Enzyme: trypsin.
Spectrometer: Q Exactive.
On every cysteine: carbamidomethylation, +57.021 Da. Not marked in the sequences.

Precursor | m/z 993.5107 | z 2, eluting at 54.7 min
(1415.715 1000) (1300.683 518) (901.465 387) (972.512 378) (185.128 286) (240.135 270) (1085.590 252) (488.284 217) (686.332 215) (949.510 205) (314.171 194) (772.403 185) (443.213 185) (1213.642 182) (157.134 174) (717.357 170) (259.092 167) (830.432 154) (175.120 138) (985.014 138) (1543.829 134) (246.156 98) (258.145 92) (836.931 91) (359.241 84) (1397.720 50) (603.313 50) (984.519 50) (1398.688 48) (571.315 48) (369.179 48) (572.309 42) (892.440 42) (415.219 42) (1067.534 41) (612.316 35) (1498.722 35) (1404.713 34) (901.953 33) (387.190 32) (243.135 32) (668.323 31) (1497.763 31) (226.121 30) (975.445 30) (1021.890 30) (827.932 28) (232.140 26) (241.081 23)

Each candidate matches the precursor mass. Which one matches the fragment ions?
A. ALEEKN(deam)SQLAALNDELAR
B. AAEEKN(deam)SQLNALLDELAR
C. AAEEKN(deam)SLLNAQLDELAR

A. Compare the matched b and y ions: 22 for A, 6 for B and 6 for C.

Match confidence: 99%
Assigned peaks: 175.12 y1 +R, 246.16 y2 +A, 359.24 y3 +L, 488.28 y4 +E, 603.31 y5 +D, 717.36 y6 +N, 830.43 y7 +L, 901.47 y8 +A, 972.51 y9 +A, 1085.59 y10 +L, 1213.64 y11 +Q, 1300.68 y12 +S, 1415.72 y13 +N(deam), 1543.83 y14 +K, 772.40 y14 2+, 836.93 y15 2+ +E, 185.13 b2 +AL, 314.17 b3 +E, 443.21 b4 +E, 571.32 b5 +K, 686.33 b6 +N(deam), 1498.72 b14, 1397.72 y13-H2O, 1398.69 y13-NH3, 827.93 y15-H2O 2+, 892.44 y16-H2O 2+, 668.32 b6-H2O, 1067.53 b10-H2O, 157.13 a2, 415.22 a4, 984.52 precursor-H2O 2+, 985.01 precursor-NH3 2+, 240.14 int(EK-H2O), 241.08 int(EE-H2O), 243.14 int(LE), 258.15 int(EK), 259.09 int(EE), 369.18 int(EEK-H2O), 387.19 int(EEK)